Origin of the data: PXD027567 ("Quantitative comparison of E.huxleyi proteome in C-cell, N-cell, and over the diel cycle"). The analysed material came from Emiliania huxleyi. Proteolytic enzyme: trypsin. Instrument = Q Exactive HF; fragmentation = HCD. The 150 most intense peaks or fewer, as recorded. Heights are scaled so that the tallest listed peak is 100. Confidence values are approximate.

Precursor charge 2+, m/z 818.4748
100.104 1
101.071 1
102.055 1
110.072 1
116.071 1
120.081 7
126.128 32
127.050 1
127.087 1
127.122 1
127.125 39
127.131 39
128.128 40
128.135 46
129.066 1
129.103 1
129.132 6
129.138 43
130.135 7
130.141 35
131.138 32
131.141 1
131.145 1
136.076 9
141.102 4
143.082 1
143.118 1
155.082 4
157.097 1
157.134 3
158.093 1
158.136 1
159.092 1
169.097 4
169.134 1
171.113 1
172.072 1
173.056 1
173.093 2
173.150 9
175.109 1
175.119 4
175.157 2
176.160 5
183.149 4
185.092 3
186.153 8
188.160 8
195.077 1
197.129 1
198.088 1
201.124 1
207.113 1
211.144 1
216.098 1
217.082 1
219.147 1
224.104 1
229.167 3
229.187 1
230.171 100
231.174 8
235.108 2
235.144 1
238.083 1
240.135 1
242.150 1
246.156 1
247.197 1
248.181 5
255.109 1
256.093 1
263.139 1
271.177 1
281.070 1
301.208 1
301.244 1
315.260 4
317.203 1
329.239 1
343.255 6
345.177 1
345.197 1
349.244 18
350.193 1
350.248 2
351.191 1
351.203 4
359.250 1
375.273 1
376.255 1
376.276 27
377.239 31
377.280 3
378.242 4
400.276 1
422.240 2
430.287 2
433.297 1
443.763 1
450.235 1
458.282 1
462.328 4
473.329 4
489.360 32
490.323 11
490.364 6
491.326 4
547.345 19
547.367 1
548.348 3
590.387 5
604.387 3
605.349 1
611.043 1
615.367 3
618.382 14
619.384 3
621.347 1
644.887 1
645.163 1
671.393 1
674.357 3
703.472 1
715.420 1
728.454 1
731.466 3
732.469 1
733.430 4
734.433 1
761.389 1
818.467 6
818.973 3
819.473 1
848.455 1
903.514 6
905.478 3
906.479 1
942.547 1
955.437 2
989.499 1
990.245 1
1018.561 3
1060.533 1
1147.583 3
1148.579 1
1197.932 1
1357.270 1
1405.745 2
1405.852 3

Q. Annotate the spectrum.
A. y1 +K[TMT6plex] 376.28, y2 +L 489.36, y3 +D 604.39, y4 +E 733.43, y5 +D 848.46, y6 +G 905.48, y7 +L 1018.56, b1 +[TMT6plex]-F 377.24, b2 +L 490.32, b3 +G 547.35, b4 +A 618.38, b5 +L 731.47, b7 +GD 903.51, b9 +ED 1147.58, y1-17 359.25, y4-18 715.42, y10-18^2 621.35, a1 349.24, a2 462.33, a4 590.39, a5 703.47, precursor^2 818.47, internal GA-28 101.07, internal GA 129.07, internal LG-28 143.12, internal LG 171.11, internal GD 173.06, internal LGA 242.15, imm. E 102.06, imm. F 120.08, intact tag 230.17, tag reporter 126.13, tag reporter 127.12, tag reporter 127.13, tag reporter 127.13, tag reporter 128.13, tag reporter 128.14, tag reporter 129.13, tag reporter 129.14, tag reporter 130.14, tag reporter 130.14, tag reporter 131.14, tag reporter 131.14, tag reporter 131.15, intact tag+i 231.17, a1+i 350.25, y1+i 377.28, b1+i 378.24, y2+i 490.36, b2+i 491.33, b3+i 548.35, b4+i 619.38, b5+i 732.47, y4+i 734.43, precursor^2+i 818.97, precursor^2+2i 819.47, y6+i 906.48, b9+i 1148.58

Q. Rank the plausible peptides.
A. [TMT6plex]-FLGALGDEDLK[TMT6plex] (near certain, 99%)

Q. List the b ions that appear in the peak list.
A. b1, b2, b3, b4, b5, b7 and b9.

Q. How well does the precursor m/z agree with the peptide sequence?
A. Calc. m/z 818.4715, error +4.0 ppm.

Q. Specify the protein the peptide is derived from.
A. TOG domain-containing protein (EHUX00137_LOCUS34306, A0A7S3TAD5), residues 1041 to 1051; number of other genes with the same peptide: 1.